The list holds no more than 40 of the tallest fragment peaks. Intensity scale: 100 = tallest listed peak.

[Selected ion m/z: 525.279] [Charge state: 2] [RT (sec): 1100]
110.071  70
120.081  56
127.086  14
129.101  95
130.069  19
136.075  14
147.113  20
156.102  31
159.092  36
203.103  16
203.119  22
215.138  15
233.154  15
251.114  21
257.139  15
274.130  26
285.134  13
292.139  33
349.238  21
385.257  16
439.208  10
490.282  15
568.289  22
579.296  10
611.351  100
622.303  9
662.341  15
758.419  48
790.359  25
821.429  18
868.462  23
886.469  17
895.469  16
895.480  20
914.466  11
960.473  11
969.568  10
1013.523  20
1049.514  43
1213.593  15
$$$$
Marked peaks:
110.071  imm. H
120.081  imm. F
127.086  a2
274.130  b3-H2O
292.139  b3
385.257  y3
439.208  b4
611.351  y5
758.419  y6
895.480  y7
Rank 1: GPHFPEPLR [95%]
Mods: none
Calculated monoisotopic mass: 1048.5454 Da
Matched intensity: 38%
Cleavages seen: 4 of 8
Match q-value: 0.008
Neutral mass: 1048.543 Da
Stretches of unproven order: G1-P2, P5-E6, P7-R9

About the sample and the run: The peptides result from digestion with trypsin.